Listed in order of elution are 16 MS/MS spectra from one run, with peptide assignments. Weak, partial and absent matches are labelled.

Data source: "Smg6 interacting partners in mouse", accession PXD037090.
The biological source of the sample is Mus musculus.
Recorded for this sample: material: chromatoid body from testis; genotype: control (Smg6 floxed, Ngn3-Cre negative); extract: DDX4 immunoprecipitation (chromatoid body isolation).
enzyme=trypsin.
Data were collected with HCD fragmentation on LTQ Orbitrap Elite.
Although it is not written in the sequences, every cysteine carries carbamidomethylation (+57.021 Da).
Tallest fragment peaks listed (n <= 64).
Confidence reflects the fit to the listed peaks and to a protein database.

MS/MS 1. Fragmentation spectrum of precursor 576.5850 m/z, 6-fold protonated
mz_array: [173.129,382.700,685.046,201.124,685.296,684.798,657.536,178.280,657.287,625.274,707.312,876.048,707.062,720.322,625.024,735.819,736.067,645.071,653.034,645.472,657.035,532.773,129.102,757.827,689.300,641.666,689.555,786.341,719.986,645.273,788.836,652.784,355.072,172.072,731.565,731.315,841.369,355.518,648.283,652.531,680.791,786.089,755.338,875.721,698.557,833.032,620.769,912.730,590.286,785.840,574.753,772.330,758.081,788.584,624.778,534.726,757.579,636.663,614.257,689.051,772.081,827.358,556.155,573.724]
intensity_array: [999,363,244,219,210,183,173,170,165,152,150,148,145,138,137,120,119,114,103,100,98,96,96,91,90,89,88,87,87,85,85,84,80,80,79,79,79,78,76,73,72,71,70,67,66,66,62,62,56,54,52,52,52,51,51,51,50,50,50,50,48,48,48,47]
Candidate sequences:
#1 SLNGGSDAQESNHPQHNGDSNEDGKDSREASSK | strong
Mass error: +0.4 ppm
Source protein: PC4 and SFRS1-interacting protein (Psip1, Q99JF8)
Species: Mus musculus
Precursor neutral mass: 3453.466 Da
Order not shown by the fragments: S1-L2, N3-Q9, E10-H13, P14-N17, G18-D19, S20-E22, G24-D26, S27-K33
Annotation:
129.102 y1-18
173.129 a2
201.124 b2
355.518 y10(3+)
382.700 y7(2+)
532.773 y10(2+)
590.286 y11(2+)
689.300 b14-17(2+)
719.986 y20(3+)
720.322 y20(3+) iso1
755.338 y14(2+)
841.369 y16(2+)
875.721 y24(3+)
876.048 y24(3+) iso1

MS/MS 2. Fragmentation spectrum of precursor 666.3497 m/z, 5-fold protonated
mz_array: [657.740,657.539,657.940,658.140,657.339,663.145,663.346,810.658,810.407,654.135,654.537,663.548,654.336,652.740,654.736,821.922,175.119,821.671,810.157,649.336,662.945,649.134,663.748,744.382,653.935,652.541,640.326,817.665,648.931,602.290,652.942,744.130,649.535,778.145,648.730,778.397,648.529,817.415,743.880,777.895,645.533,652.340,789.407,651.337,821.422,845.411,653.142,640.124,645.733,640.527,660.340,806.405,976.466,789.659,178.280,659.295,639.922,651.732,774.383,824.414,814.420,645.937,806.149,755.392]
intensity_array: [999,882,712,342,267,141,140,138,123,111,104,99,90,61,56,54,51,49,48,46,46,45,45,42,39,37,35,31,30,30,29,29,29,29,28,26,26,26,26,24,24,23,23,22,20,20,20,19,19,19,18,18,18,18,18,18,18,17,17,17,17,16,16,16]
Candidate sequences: unidentified
Precursor neutral mass: 3326.712 Da

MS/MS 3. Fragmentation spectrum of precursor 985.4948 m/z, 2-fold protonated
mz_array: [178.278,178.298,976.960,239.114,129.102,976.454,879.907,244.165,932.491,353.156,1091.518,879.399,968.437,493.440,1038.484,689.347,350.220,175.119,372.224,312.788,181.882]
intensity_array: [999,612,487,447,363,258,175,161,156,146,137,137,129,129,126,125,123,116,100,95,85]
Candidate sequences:
#1 THNLTQDVEPSTSTSKPK | weak
Precursor neutral mass: 1968.975 Da
Annotation:
129.102 y1-18
239.114 b2
244.165 y2
353.156 b3
1038.484 b9

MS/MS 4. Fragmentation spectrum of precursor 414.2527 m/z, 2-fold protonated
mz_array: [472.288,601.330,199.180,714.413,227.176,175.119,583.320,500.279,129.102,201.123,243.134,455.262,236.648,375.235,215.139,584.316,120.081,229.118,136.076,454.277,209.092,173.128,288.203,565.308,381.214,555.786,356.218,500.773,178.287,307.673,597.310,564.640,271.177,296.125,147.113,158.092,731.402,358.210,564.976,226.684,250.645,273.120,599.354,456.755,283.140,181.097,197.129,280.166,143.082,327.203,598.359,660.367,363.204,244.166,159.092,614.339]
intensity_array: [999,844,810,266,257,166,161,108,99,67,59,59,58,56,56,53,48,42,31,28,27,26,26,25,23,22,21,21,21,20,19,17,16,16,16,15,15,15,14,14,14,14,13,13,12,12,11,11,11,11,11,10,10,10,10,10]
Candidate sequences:
#1 LLEPLSR | moderate
Precursor neutral mass: 826.491 Da
Annotation:
158.092 y1-17
173.128 int LS-28
175.119 y1
199.180 a2
201.123 int LS
215.139 int LE-28
227.176 b2
236.648 y4(2+)
243.134 int LE
356.218 b3
358.210 y3-17
375.235 y3
454.277 y4-18
455.262 y4-17
472.288 y4
583.320 y5-18
601.330 y5
714.413 y6

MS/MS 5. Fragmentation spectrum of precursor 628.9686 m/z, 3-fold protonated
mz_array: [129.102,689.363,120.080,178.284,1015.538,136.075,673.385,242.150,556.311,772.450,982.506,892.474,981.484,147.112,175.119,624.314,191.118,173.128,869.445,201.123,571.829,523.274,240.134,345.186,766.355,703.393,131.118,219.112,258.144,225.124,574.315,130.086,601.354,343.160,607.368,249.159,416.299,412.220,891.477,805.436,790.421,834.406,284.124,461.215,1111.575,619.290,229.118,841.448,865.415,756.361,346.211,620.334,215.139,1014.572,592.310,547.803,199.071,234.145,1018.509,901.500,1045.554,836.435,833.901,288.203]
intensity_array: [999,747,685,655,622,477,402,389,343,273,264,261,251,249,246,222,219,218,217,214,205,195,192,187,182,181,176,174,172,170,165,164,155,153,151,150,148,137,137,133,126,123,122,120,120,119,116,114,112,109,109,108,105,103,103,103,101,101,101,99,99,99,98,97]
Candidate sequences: unidentified
Precursor neutral mass: 1883.884 Da
A peptide near this m/z would explain some peaks: LQNEVVDLQAK, charge 2, m/z 628.85; its peaks: y1 147.112, b2 242.150, y3 346.211, y5 574.315, y6 673.385, y8 901.500, y9 1015.538

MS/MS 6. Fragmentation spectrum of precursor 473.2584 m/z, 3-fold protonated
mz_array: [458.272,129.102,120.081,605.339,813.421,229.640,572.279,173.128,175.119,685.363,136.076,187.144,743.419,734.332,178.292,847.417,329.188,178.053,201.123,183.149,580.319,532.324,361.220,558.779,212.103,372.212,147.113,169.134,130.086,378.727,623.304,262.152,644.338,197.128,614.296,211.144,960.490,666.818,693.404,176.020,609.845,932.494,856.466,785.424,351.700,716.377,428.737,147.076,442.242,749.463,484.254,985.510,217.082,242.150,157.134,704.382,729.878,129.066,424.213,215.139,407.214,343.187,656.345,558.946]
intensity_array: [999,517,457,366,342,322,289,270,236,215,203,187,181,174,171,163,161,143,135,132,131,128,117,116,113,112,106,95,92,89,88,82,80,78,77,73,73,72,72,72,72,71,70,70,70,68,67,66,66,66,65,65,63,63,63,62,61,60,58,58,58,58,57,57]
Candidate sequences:
#1 SQRAELQFPVSR | very strong
Mass error: +4.2 ppm
Precursor neutral mass: 1416.753 Da
Order not shown by the fragments: S1-E5
Annotation:
120.081 imm(F)
169.134 int PV-28
175.119 y1
197.128 int PV
229.640 y4(2+)
242.150 int LQ
262.152 y2
343.187 b6(2+)
361.220 y3
407.214 b7(2+)
458.272 y4
572.279 b5
605.339 y5
685.363 b6
716.377 y6-17
785.424 a7
813.421 b7
932.494 a8
960.490 b8
Likely co-fragmented peptide: SSEMEYINKYR, charge 3, m/z 473.89; its peaks: y4 580.319, y5 693.404, y6 856.466, y7 985.510

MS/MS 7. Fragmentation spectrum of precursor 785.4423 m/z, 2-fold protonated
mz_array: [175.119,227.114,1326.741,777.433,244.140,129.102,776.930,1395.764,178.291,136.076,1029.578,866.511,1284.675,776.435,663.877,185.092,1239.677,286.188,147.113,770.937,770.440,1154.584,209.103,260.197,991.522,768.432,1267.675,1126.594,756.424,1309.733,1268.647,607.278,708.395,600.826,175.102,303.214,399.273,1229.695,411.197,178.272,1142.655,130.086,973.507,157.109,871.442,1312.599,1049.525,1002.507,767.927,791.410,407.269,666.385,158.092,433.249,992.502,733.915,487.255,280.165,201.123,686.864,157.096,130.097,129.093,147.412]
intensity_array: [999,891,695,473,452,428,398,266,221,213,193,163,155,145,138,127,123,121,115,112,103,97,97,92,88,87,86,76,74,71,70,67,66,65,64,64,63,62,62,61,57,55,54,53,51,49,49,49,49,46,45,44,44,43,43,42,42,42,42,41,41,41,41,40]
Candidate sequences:
#1 SRPSLYSLSYIKR | very strong
Mass error: +1.6 ppm
Source protein: Ornithine decarboxylase antizyme 3 (Oaz3, Q9R109)
Species: Mus musculus
Precursor neutral mass: 1568.870 Da
Order not shown by the fragments: S1-R2, L8-S9
Annotation:
136.076 imm(Y)
157.096 int PS-28
157.109 y1-18
158.092 y1-17
175.119 y1
185.092 int PS
201.123 int SL
227.114 b2-17
244.140 b2
286.188 y2-17
303.214 y2
399.273 y3-17
411.197 b4-17
487.255 b9-18(2+)
663.877 y11(2+)
776.435 parent-18(2+)
776.930 parent-17(2+)
777.433 parent-17(2+) iso1
791.410 b7
866.511 y7
973.507 b9-18
991.522 b9
1029.578 y8
1126.594 a10
1142.655 y9
1154.584 b10
1229.695 y10
1239.677 a11
1267.675 b11
1326.741 y11
1395.764 b12

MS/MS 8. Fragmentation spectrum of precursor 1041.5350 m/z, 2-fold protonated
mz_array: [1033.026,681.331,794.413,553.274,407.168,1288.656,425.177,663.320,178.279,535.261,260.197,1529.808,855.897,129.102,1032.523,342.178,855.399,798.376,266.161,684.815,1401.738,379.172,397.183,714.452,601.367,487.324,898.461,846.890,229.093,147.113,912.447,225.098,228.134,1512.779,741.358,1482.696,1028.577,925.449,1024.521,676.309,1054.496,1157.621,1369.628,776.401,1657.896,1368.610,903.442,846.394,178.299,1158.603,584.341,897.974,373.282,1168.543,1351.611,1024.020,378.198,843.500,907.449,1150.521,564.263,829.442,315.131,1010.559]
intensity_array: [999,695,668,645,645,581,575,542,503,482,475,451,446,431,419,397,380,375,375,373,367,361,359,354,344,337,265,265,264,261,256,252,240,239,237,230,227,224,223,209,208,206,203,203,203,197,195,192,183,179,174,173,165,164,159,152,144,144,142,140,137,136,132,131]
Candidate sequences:
#1 EASHKQIMENAEINNIIK | very strong
Mass error: -1.0 ppm
Precursor neutral mass: 2081.055 Da
Order not shown by the fragments: E1-S3
Annotation:
129.102 y1-18
147.113 y1
225.098 int SH
228.134 int IN
229.093 int NN
260.197 y2
266.161 int HK
315.131 int ENA
342.178 int INN
373.282 y3
397.183 a4
407.168 b4-18
425.177 b4
487.324 y4
535.261 b5-18
553.274 b5
584.341 y5-17
601.367 y5
663.320 b6-18
676.309 b12-17(2+)
681.331 b6
684.815 b12(2+)
714.452 y6
741.358 b13(2+)
776.401 b7-18
794.413 b7
798.376 b14(2+)
829.442 y14(2+)
843.500 y7
846.394 b15-18(2+)
846.890 b15-17(2+)
855.399 b15(2+)
855.897 b15(2+) iso1
897.974 y15(2+)
907.449 b8-18
925.449 b8
1010.559 y9-18
1028.577 y9
1032.523 parent-18(2+)
1033.026 parent-17(2+)
1054.496 b9
1150.521 b10-18
1157.621 y10
1168.543 b10
1288.656 y11
1368.610 b12
1401.738 y12
1512.779 y13-17
1529.808 y13
1657.896 y14

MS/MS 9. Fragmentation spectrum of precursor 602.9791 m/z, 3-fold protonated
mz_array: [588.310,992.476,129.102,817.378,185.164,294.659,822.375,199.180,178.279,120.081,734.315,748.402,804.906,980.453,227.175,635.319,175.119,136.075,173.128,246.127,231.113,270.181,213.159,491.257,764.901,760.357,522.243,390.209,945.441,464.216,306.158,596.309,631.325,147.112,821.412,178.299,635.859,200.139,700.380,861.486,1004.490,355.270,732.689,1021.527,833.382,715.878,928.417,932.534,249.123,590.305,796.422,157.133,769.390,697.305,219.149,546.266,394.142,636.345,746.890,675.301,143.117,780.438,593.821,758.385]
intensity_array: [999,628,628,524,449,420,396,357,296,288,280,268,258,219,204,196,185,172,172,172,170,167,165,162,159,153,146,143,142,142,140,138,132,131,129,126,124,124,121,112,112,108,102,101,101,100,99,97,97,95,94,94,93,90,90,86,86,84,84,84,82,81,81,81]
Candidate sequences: unassigned
Precursor neutral mass: 1805.915 Da
A peptide near this m/z would explain some peaks: IIKDFMIQGGDPTGTGR, charge 3, m/z 602.64; its peaks: y1 175.119, b2 227.175, b3 355.270, y4 390.209, y5 491.257, y6 588.310, b6 748.402, y8 760.357, y9 817.378, b7 861.486, y10 945.441

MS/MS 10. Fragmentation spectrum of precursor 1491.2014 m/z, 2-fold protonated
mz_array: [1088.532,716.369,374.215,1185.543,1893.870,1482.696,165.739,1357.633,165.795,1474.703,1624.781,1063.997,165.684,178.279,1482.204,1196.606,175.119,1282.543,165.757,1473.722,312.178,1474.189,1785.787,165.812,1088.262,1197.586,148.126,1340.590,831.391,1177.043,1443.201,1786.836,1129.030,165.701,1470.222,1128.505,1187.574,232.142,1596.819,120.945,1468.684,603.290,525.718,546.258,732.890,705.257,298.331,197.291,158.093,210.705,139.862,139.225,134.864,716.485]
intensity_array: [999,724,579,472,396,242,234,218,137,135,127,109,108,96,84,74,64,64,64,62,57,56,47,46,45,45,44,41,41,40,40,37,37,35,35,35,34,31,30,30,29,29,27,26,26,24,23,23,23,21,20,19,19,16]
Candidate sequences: unidentified
Precursor neutral mass: 2980.388 Da

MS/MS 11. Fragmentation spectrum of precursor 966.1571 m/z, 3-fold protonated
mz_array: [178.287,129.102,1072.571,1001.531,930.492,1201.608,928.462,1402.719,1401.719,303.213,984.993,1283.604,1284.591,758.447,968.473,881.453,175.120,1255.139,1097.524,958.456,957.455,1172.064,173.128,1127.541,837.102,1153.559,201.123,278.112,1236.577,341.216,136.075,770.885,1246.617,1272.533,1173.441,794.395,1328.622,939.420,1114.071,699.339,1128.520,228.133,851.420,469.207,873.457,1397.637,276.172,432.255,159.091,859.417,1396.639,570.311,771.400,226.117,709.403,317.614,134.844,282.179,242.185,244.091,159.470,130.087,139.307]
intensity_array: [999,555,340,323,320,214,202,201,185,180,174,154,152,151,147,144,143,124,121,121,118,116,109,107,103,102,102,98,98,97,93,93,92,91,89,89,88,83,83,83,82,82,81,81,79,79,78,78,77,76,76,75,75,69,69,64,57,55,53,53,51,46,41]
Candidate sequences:
#1 IKALEEDEPQGGEVSLEAAGDNLVEKR | very strong
Mass error: +1.1 ppm
Source protein: Immunity related GTPase cinema (Irgc, D3Z720)
Species: Mus musculus
Precursor neutral mass: 2895.449 Da
Order not shown by the fragments: I1-K2, A3-E8, P9-Q10, G11-E13, S15-L16, N22-V24
Annotation:
175.120 y1
242.185 b2
244.091 int GGE
303.213 y2
432.255 y3
758.447 y6
873.457 y7
928.462 b8
930.492 y8
984.993 y19(2+)
1001.531 y9
1072.571 y10
1153.559 b10
1201.608 y11
1283.604 y24-18(2+)
1396.639 b13
1397.637 b13 iso1
1401.719 y13
1402.719 y13 iso1

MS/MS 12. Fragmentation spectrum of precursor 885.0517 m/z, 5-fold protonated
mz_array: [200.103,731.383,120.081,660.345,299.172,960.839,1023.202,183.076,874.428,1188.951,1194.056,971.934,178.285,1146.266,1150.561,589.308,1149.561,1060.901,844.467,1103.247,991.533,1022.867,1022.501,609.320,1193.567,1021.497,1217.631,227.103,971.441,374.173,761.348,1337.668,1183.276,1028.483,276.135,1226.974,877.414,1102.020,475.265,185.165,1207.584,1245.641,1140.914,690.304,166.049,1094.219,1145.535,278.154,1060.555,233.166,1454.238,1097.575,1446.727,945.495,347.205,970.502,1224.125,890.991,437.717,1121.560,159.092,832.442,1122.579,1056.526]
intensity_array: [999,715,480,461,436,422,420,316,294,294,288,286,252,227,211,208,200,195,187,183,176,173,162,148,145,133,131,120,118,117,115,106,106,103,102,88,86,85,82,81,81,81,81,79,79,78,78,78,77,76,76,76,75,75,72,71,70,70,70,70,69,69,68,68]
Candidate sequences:
#1 AQVLDCGLQEQLWPHMESLRPRPSVYIPEFIAANQTAR | strong
Mass error: +0.3 ppm
Source protein: Inositol-3-phosphate synthase 1 (Isyna1, Q9JHU9)
Species: Mus musculus
Precursor neutral mass: 4420.222 Da
Order not shown by the fragments: A1-Q2, L4-C6, G7-L8, P14-I27, P28-E29, T36-R38
Annotation:
120.081 imm(F)
159.092 imm(W)
183.076 b2-17
200.103 b2
227.103 int PE
299.172 b3
347.205 y3
374.173 int PEF
475.265 y4
589.308 y5
609.320 y11(2+)
660.345 y6
731.383 y7
844.467 y8
960.839 y25(3+)
991.533 y9
1022.867 y26(3+)
1023.202 y26(3+) iso1
1060.555 y27(3+)
1103.247 y28(3+)
1146.266 y29(3+)
1188.951 y30(3+)
1217.631 y11
1245.641 y32(3+)
1337.668 b12-18
Likely co-fragmented peptide: FRCPEALFQPSFLGMESCGIHETTFNSIMK, charge 4, m/z 884.41; its peaks: y2 278.154, b5 690.304, b6 761.348, b7 874.428, b8 1021.497, b9 1149.561, y10 1207.584

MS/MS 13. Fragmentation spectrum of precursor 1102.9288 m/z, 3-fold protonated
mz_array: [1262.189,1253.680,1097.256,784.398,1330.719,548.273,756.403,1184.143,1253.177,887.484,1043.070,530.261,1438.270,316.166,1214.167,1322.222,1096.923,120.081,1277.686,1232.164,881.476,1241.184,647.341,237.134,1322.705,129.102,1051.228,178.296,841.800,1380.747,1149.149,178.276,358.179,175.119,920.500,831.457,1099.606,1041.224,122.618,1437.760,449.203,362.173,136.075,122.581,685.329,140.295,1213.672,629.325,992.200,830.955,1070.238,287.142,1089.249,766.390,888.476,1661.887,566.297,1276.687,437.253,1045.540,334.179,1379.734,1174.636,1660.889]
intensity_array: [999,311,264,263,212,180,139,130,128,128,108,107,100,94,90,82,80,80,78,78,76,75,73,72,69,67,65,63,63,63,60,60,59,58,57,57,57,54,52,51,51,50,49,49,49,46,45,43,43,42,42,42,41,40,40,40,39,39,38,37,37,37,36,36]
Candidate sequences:
#1 VSFVDVHPEVIPVQLWGLVGQRREEYVR | strong
Mass error: -0.8 ppm
Source protein: Tudor domain-containing protein 6 (Tdrd6, P61407)
Species: Mus musculus
Precursor neutral mass: 3305.765 Da
Order not shown by the fragments: V1-F3, P12-E24, Y26-V27
Annotation:
120.081 imm(F)
136.075 imm(Y)
175.119 y1
237.134 int VH
316.166 b3-18
334.179 b3
362.173 int FVD
437.253 y3
449.203 int SFVD
530.261 b5-18
548.273 b5
566.297 y4
629.325 b6-18
647.341 b6
756.403 a7
766.390 b7-18
784.398 b7
1043.070 y17(2+)
1096.923 parent-18(3+)
1097.256 parent-17(3+)
1099.606 y18(2+)
1149.149 y19(2+)
1213.672 y20(2+)
1214.167 y20(2+) iso1
1253.177 y21-18(2+)
1253.680 y21-17(2+)
1262.189 y21(2+)
1322.222 y22-17(2+)
1330.719 y22(2+)
1437.760 y24(2+)
1438.270 y24(2+) iso1

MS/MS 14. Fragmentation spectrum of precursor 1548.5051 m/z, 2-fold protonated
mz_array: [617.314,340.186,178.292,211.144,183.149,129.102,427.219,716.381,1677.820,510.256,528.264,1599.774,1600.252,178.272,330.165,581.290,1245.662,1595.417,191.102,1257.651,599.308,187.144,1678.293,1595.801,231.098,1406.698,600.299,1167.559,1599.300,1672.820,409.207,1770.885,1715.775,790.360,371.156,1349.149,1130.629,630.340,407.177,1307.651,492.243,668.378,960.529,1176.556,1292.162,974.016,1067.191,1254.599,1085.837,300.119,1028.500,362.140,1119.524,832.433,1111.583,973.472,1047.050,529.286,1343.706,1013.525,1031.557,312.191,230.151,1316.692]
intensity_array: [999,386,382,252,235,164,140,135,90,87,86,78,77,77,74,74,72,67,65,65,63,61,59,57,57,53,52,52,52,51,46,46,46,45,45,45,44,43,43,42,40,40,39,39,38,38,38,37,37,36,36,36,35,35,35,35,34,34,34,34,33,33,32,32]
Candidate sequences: none found
Precursor neutral mass: 3094.996 Da

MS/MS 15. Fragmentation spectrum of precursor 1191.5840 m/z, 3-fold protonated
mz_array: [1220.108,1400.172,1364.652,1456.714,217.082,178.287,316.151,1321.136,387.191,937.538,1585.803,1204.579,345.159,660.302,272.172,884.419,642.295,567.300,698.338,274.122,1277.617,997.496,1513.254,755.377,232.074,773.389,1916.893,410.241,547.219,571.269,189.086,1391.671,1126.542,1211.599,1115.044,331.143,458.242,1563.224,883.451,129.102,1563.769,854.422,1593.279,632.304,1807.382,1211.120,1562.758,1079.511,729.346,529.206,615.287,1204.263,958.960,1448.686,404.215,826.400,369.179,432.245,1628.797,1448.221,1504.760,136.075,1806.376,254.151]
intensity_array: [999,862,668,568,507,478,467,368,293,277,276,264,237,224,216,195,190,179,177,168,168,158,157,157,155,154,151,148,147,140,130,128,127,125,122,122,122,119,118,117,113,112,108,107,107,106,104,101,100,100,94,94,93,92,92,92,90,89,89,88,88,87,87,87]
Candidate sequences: no confident match
Precursor neutral mass: 3571.730 Da

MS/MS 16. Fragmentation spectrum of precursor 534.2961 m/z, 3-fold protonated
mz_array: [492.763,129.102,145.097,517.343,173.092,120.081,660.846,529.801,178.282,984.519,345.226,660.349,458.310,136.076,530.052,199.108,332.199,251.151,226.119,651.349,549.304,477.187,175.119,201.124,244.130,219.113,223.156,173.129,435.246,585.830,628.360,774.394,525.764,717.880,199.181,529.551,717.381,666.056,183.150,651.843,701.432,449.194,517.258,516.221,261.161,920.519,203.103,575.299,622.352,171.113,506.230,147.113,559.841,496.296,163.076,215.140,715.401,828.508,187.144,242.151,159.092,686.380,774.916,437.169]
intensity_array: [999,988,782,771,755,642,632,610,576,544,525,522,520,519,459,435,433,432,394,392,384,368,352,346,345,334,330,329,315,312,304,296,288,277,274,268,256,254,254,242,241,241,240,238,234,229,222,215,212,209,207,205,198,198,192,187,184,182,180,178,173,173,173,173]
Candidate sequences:
#1 TAAFLLPILAHM[Oxidation]MR | weak
#2 TAAFLLPILAHMM[Oxidation]R | very weak
Positional isomers that this scan does not fully resolve.
Source protein: ATP-dependent RNA helicase DDX4 (Ddx4, Q61496)
Species: Mus musculus
Precursor neutral mass: 1599.866 Da
Annotation for the first candidate:
120.081 imm(F)
145.097 a2
173.092 b2
175.119 y1
226.119 b3-18
244.130 b3
332.199 int AFL
492.763 y8(2+)
549.304 y9(2+)
920.519 y8-64
984.519 y8